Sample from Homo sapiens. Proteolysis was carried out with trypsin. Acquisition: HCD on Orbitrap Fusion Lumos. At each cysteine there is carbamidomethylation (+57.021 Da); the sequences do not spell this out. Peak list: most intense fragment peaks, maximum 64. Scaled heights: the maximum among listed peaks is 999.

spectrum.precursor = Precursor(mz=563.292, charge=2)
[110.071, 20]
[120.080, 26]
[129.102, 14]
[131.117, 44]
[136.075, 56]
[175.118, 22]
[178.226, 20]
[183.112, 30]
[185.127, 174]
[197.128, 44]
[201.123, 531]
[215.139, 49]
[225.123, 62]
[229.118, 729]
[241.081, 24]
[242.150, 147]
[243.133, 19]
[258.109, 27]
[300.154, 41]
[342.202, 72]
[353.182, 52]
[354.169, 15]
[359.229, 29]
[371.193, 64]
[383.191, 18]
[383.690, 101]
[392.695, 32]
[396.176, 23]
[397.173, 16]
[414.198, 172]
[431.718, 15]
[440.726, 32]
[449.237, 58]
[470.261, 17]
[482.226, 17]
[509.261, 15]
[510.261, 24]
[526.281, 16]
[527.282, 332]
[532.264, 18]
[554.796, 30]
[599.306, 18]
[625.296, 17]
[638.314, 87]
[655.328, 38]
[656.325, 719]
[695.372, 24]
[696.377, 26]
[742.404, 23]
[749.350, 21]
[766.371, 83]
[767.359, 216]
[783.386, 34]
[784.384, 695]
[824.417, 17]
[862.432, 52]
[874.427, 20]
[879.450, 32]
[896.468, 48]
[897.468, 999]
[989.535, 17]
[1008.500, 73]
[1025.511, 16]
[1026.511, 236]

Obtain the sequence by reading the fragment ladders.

The neutral mass calculated from the precursor m/z 563.292 and charge 2+ is 1124.569 Da.

y ladder (C-terminus first), start = water + proton (19.018):
y1 185.127: +166.109 = R(+10.01)
y2 300.154: +115.027 = D
y3 414.198: +114.044 = N
y4 527.282: +113.084 = L/I
y5 656.325: +129.043 = E
y6 784.384: +128.059 = Q
y7 897.468: +113.084 = L/I
y8 1026.511: +129.043 = E
Final y -> MH+: 99.07 = V

Stepping through the b ions from the N-terminus, beginning from a proton (1.007):
b2 229.118: +228.111 = a gap that may be D + L/I, or E + V, or M + P (this step gives no order)
b3 342.202: +113.084 = L/I
b4 470.261: +128.059 = Q
b5 599.306: +129.045 = E

We match the spectrum to VELQELNDR[Label:13C(6)15N(4)], calculated mass 1124.570 Da. Caveat: nothing in these steps tells L from I.

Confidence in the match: 0.99
Fragment matches:
mz,ion
185.127,y(1)
201.123,a(2)
215.139,internal EL-CO
225.123,internal EL-H2O
229.118,b(2)
242.150,internal LQ
243.133,internal EL
258.109,internal QE
300.154,y(2)
342.202,b(3)
353.182,internal ELQ-H2O
371.193,internal ELQ
383.690,y(6)-H2O++
392.695,y(6)++
397.173,y(3)-NH3
414.198,y(3)
440.726,y(7)-NH3++
449.237,y(7)++
470.261,b(4)
527.282,y(4)
599.306,b(5)
638.314,y(5)-H2O
656.325,y(5)
766.371,y(6)-H2O
767.359,y(6)-NH3
784.384,y(6)
879.450,y(7)-H2O
897.468,y(7)
1008.500,y(8)-H2O
1026.511,y(8)